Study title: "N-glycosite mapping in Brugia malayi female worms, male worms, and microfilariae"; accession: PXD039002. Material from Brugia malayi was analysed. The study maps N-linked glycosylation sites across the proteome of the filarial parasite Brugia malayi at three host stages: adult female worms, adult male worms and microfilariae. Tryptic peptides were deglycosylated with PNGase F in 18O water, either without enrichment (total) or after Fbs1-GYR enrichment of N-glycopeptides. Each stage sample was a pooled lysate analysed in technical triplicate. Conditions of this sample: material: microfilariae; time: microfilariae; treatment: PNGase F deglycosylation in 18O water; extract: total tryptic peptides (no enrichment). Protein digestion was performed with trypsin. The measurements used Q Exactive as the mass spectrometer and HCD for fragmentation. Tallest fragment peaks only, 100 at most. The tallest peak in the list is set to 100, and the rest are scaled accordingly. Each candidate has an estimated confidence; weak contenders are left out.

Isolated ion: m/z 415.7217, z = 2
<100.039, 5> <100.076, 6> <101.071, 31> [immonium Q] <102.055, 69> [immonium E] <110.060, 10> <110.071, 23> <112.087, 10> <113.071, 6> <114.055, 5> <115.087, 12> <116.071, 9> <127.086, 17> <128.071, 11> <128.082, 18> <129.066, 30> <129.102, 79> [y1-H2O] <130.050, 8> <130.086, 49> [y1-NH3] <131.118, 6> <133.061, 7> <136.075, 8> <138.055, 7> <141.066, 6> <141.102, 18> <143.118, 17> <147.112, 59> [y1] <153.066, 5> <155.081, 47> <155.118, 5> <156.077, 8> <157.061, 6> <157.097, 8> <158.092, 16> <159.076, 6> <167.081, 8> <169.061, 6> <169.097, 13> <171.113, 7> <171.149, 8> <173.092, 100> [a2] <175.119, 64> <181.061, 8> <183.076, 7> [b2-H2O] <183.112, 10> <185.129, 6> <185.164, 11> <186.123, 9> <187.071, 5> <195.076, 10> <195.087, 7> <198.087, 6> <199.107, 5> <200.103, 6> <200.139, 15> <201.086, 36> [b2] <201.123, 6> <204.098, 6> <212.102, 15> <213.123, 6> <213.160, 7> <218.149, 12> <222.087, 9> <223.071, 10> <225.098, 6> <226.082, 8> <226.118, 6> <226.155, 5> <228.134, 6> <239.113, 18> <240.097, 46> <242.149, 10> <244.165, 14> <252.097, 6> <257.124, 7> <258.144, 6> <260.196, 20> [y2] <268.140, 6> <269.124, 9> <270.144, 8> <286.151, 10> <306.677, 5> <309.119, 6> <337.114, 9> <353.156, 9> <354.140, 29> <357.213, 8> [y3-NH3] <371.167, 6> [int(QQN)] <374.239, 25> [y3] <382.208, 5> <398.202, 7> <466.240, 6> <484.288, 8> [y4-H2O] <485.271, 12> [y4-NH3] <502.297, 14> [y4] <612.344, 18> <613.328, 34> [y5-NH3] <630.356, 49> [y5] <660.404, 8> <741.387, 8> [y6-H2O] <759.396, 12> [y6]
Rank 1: AEQQNLK - 0.99
PTMs: none
Elemental formula: C34H59N11O13
Intensity explained: 41%
Cleavages seen: 6 of 6
Protein: BMA-UNC-115, isoform b (Bma-unc-115, A0A0J9XTQ3)
Residues: 105-111
Organism: Brugia malayi
Precursor neutral mass: 829.429 Da